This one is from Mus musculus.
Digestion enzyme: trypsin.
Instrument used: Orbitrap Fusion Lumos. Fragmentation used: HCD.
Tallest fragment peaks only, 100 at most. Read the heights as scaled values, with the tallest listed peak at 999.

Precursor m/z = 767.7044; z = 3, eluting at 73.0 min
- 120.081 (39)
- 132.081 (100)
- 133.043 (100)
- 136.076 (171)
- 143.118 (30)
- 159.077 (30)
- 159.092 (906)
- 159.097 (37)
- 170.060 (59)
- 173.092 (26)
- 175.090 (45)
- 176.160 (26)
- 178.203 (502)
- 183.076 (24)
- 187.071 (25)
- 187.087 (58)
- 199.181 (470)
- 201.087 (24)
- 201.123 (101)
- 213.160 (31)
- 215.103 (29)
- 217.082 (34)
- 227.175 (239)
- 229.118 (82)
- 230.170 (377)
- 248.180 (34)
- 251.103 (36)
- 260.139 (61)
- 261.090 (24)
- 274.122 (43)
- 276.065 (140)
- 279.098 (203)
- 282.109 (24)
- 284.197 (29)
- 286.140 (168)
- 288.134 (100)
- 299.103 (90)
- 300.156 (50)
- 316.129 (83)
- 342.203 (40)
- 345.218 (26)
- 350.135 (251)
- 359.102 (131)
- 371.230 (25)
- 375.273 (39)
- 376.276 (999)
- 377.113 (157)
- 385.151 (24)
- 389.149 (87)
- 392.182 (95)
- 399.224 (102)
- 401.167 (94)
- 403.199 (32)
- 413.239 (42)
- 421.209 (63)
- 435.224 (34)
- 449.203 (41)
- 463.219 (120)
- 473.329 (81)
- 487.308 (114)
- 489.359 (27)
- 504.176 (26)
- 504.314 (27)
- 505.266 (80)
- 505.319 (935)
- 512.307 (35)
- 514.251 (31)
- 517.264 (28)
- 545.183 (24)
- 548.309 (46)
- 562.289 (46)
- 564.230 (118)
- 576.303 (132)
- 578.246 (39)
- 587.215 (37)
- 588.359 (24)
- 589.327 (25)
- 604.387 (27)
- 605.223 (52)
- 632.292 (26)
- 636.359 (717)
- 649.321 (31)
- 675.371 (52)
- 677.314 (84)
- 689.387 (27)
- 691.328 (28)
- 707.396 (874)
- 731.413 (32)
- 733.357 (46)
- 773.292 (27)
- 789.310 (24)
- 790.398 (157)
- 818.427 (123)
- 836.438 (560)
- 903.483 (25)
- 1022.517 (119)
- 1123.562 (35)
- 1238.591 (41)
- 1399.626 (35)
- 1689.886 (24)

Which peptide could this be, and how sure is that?
* LIYDAVDIC(+57.02)DTWEAMEK(+229.16) - 99%

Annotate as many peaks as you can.
imm C(cam) = 133.043; imm Y = 136.076; int. DA-CO = 159.077; imm W = 159.092; int. EA-CO = 173.092; int. EA-H2O = 183.076; int. DA = 187.071; a2 = 199.181; int. EA = 201.087; int. DI-CO = 201.123; int. VD = 215.103; int. DT = 217.082; b2 = 227.175; int. DI = 229.118; tag ion = 230.170; int. YD-CO = 251.103; int. TW-CO = 260.139; int. ME = 261.090; int. IC(+57.02) = 274.122; int. C(+57.02)D = 276.065; int. YD = 279.098; int. DAV = 286.140; int. TW = 288.134; int. WE = 316.129; int. YDA = 350.135; int. C(+57.02)DT-H2O = 359.102; y1 = 376.276; int. C(+57.02)DT = 377.113; int. DIC(+57.02) = 389.149; int. IYD = 392.182; int. AVDI = 399.224; int. DAVD = 401.167; int. YDAV = 449.203; int. IYDA = 463.219; y2-H2O = 487.308; int. DIC(+57.02)D = 504.176; b4 = 505.266; y2 = 505.319; a5 = 548.309; y7^2+ = 562.289; b5 = 576.303; y3 = 636.359; b6 = 675.371; y4-H2O = 689.387; y4 = 707.396; b7 = 790.398; y5-H2O = 818.427; y5 = 836.438; b8 = 903.483; y6 = 1022.517; y7 = 1123.562; y8 = 1238.591

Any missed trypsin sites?
Missed sites: 0.

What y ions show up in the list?
y1, y2, y3, y4, y5, y6, y7 and y8.